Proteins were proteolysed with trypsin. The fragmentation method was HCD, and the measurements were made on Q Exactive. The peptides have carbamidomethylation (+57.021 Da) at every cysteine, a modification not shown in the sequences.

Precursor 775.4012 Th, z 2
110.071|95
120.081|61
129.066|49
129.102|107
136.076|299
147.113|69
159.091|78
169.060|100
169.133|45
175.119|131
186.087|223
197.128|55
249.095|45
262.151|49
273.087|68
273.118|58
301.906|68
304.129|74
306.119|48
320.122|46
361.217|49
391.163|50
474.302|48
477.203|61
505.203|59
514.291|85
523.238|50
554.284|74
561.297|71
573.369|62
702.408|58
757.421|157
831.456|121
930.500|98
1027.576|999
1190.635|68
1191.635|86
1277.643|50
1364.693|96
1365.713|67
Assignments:
175.119  y1
262.151  y2
361.217  y3
474.302  y4
573.369  y5
702.408  y6
831.456  y7
1027.576  y9
514.291  y9++
1190.635  y10
1364.693  y12
186.087  b2
273.118  b3
169.060  b2-NH3
505.203  b5-H2O
169.133  internal PV-CO
197.128  internal PV
554.284  internal PVEEV
136.076  imm Y
1191.635  y10 isotope
Call: GQSSYPVEEVIVSR
ID confidence: 0.99
Next best: none found
Molecular formula: C67H108N18O24
Explained intensity: 66%
Backbone bonds with an ion: 11 of 13
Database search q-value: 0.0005
Neutral mass: 1548.788 Da